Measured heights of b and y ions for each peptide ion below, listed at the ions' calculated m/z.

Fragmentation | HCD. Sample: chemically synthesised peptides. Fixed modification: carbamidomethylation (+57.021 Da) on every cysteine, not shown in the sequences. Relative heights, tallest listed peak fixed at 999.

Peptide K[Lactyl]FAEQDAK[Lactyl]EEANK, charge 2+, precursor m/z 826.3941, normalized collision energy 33
147.113 797 y1
261.156 363 y2
332.193 286 y3
348.192 703 b2
419.229 999 b3
461.235 434 y4
590.278 425 y5
790.394 336 y6
861.431 218 y7
1304.596 408 y11

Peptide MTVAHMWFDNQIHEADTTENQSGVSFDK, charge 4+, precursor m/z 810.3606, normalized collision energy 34
147.113 324 y1
233.095 87 b2
262.140 427 y2
332.164 114 b3
409.208 347 y3
496.240 761 y4
540.260 333 b5
595.309 95 y5
652.330 667 y6
671.300 274 b6
739.362 999 y7
806.363 156 b13 2+
857.380 220 b7
867.421 130 y8
870.885 171 b14 2+
906.403 169 b15 2+
963.917 196 b16 2+
981.464 214 y9
1014.441 110 b17 2+
1119.475 171 b9
1129.486 132 b19 2+
1361.577 175 b11
1474.661 234 b12

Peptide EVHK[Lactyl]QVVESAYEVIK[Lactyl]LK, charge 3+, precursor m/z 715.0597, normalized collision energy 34
147.113 236 y1
229.118 206 b2
260.197 228 y2
336.736 30 y5 2+
347.680 106 b5 2+
366.177 107 b3
397.214 200 b6 2+
446.748 65 b7 2+
460.313 634 y3
511.269 69 b8 2+
554.785 96 b9 2+
566.293 178 b4
573.397 641 y4
590.304 35 b10 2+
672.465 679 y5
694.352 517 b5
793.420 999 b6
801.508 696 y6
892.489 395 b7
964.571 655 y7
1021.531 225 b8
1035.609 141 y8
1108.563 87 b9
1122.641 219 y9
1179.600 89 b10
1251.683 209 y10

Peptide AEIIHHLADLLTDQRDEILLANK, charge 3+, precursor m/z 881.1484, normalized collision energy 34
147.113 511 y1
201.087 496 b2
261.156 927 y2
314.171 711 b3
332.193 577 y3
427.255 152 b4
445.277 283 y4
500.764 130 b9 2+
536.311 301 y9 2+
557.306 63 b10 2+
558.361 160 y5
564.314 999 b5
600.341 475 y10 2+
701.373 388 b6
814.457 421 b7
821.462 115 y14 2+
885.494 93 b8
914.494 133 y16 2+
915.515 74 y8
971.036 291 y17 2+
986.000 543 b17 2+
1000.521 421 b9
1042.542 712 b18 2+
1099.084 790 b19 2+
1108.095 274 y19 2+
1113.605 134 b10
1155.626 410 b20 2+
1164.637 80 y20 2+
1191.145 122 b21 2+
1199.674 162 y10
1226.689 85 b11
1248.166 111 b22 2+
1415.749 101 y12
1442.764 328 b13

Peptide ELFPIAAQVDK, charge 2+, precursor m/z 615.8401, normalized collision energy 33
147.113 73 y1
243.134 554 b2
262.140 85 y2
361.208 70 y3
372.716 6 y7 2+
390.202 23 b3
421.243 427 y8 2+
489.267 80 y4
494.777 83 y9 2+
560.304 176 y5
631.341 590 y6
744.425 255 y7
841.478 999 y8
988.546 167 y9

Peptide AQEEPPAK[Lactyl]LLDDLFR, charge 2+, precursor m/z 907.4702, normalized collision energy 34
175.119 999 y1
200.103 456 b2
329.146 228 b3
435.271 128 y3
550.298 190 y4
665.325 99 y5
678.880 244 y11 2+
778.409 159 y6
1162.647 81 y9
1259.699 145 y10
1356.752 331 y11

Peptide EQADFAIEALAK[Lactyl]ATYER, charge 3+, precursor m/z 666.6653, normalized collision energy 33
175.119 323 y1
258.108 74 b2
304.162 122 y2
329.146 49 b3
420.217 66 y6 2+
455.735 56 y7 2+
467.225 219 y3
512.277 26 y8 2+
568.273 539 y4
591.241 49 b5
639.310 944 y5
662.278 326 b6
775.362 179 b7
777.912 22 y13 2+
839.426 760 y6
904.405 131 b8
910.463 999 y7
975.442 119 b9
1023.547 318 y8
1088.526 34 b10
1094.584 192 y9
1159.563 34 b11
1223.627 177 y10
1336.711 27 y11